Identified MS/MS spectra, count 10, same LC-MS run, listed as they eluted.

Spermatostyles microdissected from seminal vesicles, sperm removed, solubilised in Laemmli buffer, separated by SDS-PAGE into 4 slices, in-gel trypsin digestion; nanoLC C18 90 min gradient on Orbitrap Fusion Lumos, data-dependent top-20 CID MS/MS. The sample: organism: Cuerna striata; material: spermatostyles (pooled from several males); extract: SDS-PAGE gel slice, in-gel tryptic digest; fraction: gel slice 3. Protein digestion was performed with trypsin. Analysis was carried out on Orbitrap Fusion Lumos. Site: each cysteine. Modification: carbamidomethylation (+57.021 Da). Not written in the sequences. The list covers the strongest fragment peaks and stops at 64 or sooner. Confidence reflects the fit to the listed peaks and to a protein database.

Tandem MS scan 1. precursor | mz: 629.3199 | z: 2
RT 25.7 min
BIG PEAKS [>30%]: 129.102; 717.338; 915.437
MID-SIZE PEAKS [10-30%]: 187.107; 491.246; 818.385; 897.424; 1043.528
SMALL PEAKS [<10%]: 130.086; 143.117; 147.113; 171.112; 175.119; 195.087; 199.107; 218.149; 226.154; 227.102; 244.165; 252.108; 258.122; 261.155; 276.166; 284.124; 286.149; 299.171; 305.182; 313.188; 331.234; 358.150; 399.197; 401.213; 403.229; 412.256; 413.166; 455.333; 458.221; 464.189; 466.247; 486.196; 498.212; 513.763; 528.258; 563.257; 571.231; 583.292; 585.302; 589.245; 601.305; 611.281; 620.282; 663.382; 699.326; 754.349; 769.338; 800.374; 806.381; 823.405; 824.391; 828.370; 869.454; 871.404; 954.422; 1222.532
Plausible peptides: {"DVKPTPEGESAK": 0.99}
Peak annotations: 129.102 [y1-H2O] | 130.086 [y1-NH3] | 147.113 [y1] | 171.112 [internal PT-CO] | 187.107 [a2] | 199.107 [internal PT] | 218.149 [y2] | 226.154 [internal KP] | 227.102 [internal PE] | 284.124 [internal PEG] | 305.182 [y3] | 413.166 [internal PEGE] | 458.221 [y9 2+] | 491.246 [y5] | 513.763 [y10-NH3 2+] | 571.231 [internal PEGESA] | 620.282 [y6] | 699.326 [y7-H2O] | 717.338 [y7] | 800.374 [y8-H2O] | 818.385 [y8] | 897.424 [y9-H2O] | 915.437 [y9] | 1043.528 [y10]

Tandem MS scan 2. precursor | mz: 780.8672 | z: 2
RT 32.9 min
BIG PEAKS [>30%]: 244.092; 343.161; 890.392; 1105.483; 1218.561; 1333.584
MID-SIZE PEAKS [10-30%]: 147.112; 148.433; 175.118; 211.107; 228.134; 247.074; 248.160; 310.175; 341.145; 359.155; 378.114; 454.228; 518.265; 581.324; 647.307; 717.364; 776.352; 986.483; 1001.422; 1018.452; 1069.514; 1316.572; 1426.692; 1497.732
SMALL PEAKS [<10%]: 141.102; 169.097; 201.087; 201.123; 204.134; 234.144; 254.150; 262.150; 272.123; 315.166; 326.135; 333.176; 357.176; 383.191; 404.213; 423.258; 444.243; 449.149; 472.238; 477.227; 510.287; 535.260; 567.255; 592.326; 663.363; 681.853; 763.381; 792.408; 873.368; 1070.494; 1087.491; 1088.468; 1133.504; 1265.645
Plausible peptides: {"VQDLSQNEEQQSR": 0.99}
Peak annotations: 175.118 [y1] | 201.123 [internal LS] | 211.107 [b2-NH3] | 228.134 [b2] | 244.092 [internal QD] | 262.150 [y2] | 315.166 [a3] | 326.135 [b3-NH3] | 343.161 [b3] | 357.176 [internal QDL] | 518.265 [y4] | 647.307 [y5] | 776.352 [y6] | 873.368 [y7-NH3] | 890.392 [y7] | 1001.422 [y8-NH3] | 1018.452 [y8] | 1088.468 [y9-NH3] | 1105.483 [y9] | 1218.561 [y10] | 1316.572 [y11-NH3] | 1333.584 [y11]
Probably mixed in: APM[Oxidation]IM[Oxidation]GHEASGTVTK, 2+, precursor 781.37. Ions: 147.112 [y1] | 169.097 [b2] | 248.160 [y2] | 592.326 [y6] | 663.363 [y7] | 792.408 [y8] | 986.483 [y10]

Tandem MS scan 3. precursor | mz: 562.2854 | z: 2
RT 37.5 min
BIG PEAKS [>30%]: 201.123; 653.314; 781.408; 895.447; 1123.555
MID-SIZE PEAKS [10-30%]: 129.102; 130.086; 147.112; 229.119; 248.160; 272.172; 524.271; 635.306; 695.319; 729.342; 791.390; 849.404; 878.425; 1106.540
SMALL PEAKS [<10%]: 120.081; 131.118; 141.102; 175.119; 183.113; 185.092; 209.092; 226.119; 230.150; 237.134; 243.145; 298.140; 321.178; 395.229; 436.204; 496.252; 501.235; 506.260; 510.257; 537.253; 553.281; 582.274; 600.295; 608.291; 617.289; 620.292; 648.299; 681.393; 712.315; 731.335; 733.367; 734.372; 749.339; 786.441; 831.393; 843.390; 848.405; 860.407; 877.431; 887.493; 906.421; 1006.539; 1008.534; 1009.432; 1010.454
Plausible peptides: {"DINKEEFTK": 0.99}
Peak annotations: 120.081 [imm(F)] | 129.102 [y1-H2O] | 130.086 [y1-NH3] | 147.112 [y1] | 201.123 [a2] | 229.119 [b2] | 230.150 [y2-H2O] | 243.145 [internal NK] | 248.160 [y2] | 395.229 [y3] | 506.260 [y4-H2O] | 524.271 [y4] | 553.281 [precursor-H2O 2+] | 600.295 [b5] | 635.306 [y5-H2O] | 653.314 [y5] | 712.315 [b6-NH3] | 729.342 [b6] | 781.408 [y6] | 878.425 [y7-NH3] | 895.447 [y7] | 1008.534 [y8] | 1123.555 [precursor]

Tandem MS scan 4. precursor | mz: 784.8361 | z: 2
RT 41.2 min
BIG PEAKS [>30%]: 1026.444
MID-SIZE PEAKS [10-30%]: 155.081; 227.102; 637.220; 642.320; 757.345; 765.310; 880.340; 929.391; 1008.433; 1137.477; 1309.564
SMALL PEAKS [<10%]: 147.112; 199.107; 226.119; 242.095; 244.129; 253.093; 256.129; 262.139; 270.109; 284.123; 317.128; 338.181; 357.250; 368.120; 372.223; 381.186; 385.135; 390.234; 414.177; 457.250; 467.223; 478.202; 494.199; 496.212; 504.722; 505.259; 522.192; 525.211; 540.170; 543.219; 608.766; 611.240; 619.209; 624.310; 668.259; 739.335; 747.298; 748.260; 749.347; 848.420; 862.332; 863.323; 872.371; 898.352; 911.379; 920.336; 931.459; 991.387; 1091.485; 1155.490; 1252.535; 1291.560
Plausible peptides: {"FEHCM[Oxidation]VYEAPNR": 0.90}
Peak annotations: 414.177 [b3] | 457.250 [y4] | 749.347 [y6] | 848.420 [y7] | 931.459 [y8-CH4SO] | 1091.485 [y9-CH4SO] | 1137.477 [y9-H2O] | 1155.490 [y9]

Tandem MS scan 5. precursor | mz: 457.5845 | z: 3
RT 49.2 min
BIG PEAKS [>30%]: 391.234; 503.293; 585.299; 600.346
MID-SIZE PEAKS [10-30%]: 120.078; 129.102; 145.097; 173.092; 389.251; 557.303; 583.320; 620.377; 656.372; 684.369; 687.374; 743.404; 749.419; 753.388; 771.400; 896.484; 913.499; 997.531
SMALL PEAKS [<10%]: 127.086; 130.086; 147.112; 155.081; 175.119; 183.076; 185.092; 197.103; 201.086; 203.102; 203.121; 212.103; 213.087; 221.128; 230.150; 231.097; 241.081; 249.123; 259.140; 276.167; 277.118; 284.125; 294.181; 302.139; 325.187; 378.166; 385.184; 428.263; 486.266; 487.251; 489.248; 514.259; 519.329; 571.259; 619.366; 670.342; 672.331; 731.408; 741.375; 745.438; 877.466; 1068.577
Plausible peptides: {"GRLEEVSPNLTR": 0.99}
Peak annotations: 175.119 [y1] | 185.092 [internal SP] | 197.103 [b2-NH3] | 212.103 [internal PN] | 259.140 [y2-NH3] | 276.167 [y2] | 325.187 [internal PNL] | 389.251 [y3] | 486.266 [y4-NH3] | 503.293 [y4] | 514.259 [y9-NH3 2+] | 557.303 [a5] | 583.320 [y5-NH3] | 585.299 [b5] | 600.346 [y5] | 656.372 [a6] | 684.369 [b6] | 687.374 [y6] | 743.404 [a7] | 753.388 [b7-H2O] | 771.400 [b7]

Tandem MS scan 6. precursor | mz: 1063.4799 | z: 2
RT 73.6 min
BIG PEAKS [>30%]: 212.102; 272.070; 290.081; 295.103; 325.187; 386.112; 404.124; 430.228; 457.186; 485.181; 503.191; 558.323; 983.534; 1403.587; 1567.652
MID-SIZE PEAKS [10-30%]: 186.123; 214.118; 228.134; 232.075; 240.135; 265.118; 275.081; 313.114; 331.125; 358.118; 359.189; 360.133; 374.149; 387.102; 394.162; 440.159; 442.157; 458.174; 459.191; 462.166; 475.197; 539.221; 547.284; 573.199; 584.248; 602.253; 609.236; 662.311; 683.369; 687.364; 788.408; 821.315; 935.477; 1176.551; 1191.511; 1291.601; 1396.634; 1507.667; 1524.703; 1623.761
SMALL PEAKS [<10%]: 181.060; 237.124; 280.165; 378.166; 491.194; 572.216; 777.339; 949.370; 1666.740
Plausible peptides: {"ECNVVQSDQMFTEKPNIS": 0.99}
Peak annotations: 186.123 [internal NV-CO] | 212.102 [internal PN] | 214.118 [internal NV] | 228.134 [internal VQ] | 272.070 [b2-H2O] | 275.081 [internal CN] | 290.081 [b2] | 313.114 [internal QSD-H2O] | 325.187 [internal PNI] | 331.125 [internal QSD] | 359.189 [internal TEK] | 374.149 [internal CNV] | 378.166 [internal FTE] | 386.112 [b3-H2O] | 387.102 [b3-NH3] | 404.124 [b3] | 430.228 [y4] | 462.166 [internal SDQM] | 475.197 [a4] | 485.181 [b4-H2O] | 503.191 [b4] | 558.323 [y5] | 584.248 [b5-H2O] | 602.253 [b5] | 687.364 [y6] | 788.408 [y7] | 935.477 [y8] | 1176.551 [y10-H2O] | 1291.601 [y11-H2O] | 1396.634 [y12] | 1507.667 [y13-NH3] | 1524.703 [y13] | 1623.761 [y14]

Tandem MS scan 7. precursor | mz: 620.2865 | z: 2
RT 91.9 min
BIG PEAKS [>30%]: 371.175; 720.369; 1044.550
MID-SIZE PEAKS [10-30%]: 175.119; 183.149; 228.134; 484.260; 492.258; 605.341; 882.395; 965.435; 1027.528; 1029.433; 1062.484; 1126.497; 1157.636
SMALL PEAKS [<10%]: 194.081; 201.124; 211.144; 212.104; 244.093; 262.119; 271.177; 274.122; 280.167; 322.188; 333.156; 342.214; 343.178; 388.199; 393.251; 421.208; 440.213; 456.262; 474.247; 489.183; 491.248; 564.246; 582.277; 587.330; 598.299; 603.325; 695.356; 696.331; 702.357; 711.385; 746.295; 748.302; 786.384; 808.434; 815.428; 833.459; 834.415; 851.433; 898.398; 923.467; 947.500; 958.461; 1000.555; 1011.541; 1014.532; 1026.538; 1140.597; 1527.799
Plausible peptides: {"LPM[Oxidation]WNMFER": 0.85}
Peak annotations: 175.119 [y1] | 183.149 [a2] | 211.144 [b2] | 582.277 [y4] | 882.395 [y6] | 965.435 [y7-CH4SO] | 1029.433 [y7] | 1062.484 [y8-CH4SO] | 1126.497 [y8]

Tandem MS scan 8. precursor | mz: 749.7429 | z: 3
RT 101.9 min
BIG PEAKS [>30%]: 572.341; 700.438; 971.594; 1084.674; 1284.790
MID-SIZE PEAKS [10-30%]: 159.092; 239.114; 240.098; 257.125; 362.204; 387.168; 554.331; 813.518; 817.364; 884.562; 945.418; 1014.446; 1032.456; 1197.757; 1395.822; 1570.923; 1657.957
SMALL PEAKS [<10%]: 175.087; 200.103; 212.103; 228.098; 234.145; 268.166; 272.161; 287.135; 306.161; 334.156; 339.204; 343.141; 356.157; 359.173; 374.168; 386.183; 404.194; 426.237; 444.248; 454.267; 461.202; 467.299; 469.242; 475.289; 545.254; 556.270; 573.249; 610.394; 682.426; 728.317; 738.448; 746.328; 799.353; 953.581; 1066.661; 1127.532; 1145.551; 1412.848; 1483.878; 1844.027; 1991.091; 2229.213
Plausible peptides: {"QQFWSSAQSLLSAIKPIGASK": 0.99}
Peak annotations: 159.092 [imm(W)] | 200.103 [internal AQ] | 234.145 [y2] | 239.114 [b2-H2O] | 240.098 [b2-NH3] | 257.125 [b2] | 268.166 [internal PIG] | 272.161 [internal LSA] | 287.135 [internal SAQ] | 306.161 [internal FW-CO] | 334.156 [internal FW] | 339.204 [internal PIGA] | 362.204 [y4] | 374.168 [internal SSAQ] | 386.183 [b3-H2O] | 387.168 [b3-NH3] | 404.194 [b3] | 426.237 [internal PIGAS] | 475.289 [y5] | 554.331 [y6-H2O] | 572.341 [y6] | 573.249 [b4-NH3] | 682.426 [y7-H2O] | 700.438 [y7] | 746.328 [b6-H2O] | 813.518 [y8] | 817.364 [b7-H2O] | 884.562 [y9] | 945.418 [b8-H2O] | 953.581 [y10-H2O] | 971.594 [y10] | 1032.456 [b9-H2O] | 1066.661 [y11-H2O] | 1084.674 [y11] | 1145.551 [b10-H2O] | 1197.757 [y12] | 1284.790 [y13] | 1395.822 [y14-NH3] | 1412.848 [y14] | 1483.878 [y15] | 1570.923 [y16] | 1657.957 [y17] | 1844.027 [y18] | 1991.091 [y19]

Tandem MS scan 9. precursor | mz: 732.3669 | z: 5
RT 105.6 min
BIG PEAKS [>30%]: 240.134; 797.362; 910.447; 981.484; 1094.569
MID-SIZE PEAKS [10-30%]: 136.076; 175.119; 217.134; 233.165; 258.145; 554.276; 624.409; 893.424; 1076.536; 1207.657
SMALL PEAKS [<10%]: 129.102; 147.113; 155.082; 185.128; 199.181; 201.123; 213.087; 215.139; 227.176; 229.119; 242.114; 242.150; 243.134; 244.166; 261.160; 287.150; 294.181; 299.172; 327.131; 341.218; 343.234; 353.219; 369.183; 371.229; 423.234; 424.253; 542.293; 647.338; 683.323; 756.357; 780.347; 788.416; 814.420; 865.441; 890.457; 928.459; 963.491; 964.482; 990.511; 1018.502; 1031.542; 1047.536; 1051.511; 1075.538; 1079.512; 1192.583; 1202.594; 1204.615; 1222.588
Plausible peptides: {"FREWHHWLVGNIPGHNVSAGETLSEYVGSGPPK": 0.90}
Peak annotations: 129.102 [y1-H2O] | 136.076 [imm(Y)] | 147.113 [y1] | 244.166 [y2] | 287.150 [b2-NH3] | 341.218 [y3] | 542.293 [y6] | 756.357 [b5] | 865.441 [b14 2+] | 893.424 [b6] | 1075.538 [b18-NH3 2+] | 1192.583 [b8]
Probably mixed in: GSLILALNEMTFR, 2+, precursor 732.90. Ions: 175.119 [y1] | 258.145 [b3] | 371.229 [b4] | 423.234 [y3] | 554.276 [y4] | 683.323 [y5] | 797.362 [y6] | 910.447 [y7] | 981.484 [y8] | 1094.569 [y9] | 1207.657 [y10]

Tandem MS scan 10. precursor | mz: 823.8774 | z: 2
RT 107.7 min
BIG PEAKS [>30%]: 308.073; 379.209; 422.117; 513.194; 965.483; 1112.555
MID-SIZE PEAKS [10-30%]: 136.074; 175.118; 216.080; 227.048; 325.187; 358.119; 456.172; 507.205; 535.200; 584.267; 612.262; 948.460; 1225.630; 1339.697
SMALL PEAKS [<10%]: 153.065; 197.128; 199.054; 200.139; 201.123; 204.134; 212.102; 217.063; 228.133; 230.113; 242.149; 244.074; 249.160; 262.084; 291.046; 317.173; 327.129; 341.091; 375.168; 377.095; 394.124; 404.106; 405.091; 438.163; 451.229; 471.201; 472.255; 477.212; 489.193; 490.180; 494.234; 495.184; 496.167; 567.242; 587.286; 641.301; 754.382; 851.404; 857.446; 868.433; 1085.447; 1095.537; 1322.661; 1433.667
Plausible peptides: {"CM[Oxidation]NIFPNLFDGFR": 0.99}
Peak annotations: 175.118 [y1] | 200.139 [internal NI-CO] | 212.102 [internal PN] | 228.133 [internal NI] | 244.074 [b2-CH4SO] | 262.084 [internal M[Oxidation]N] | 308.073 [b2] | 325.187 [internal PNL] | 358.119 [b3-CH4SO] | 375.168 [internal M[Oxidation]NI] | 379.209 [y3] | 394.124 [a3] | 404.106 [b3-H2O] | 405.091 [b3-NH3] | 422.117 [b3] | 471.201 [b4-CH4SO] | 472.255 [internal NIFP] | 477.212 [y4-NH3] | 494.234 [y4] | 507.205 [a4] | 535.200 [b4] | 587.286 [internal PNLFD] | 641.301 [y5] | 754.382 [y6] | 851.404 [y7-NH3] | 868.433 [y7] | 948.460 [y8-NH3] | 965.483 [y8] | 1095.537 [y9-NH3] | 1112.555 [y9] | 1225.630 [y10] | 1322.661 [y11-NH3] | 1339.697 [y11]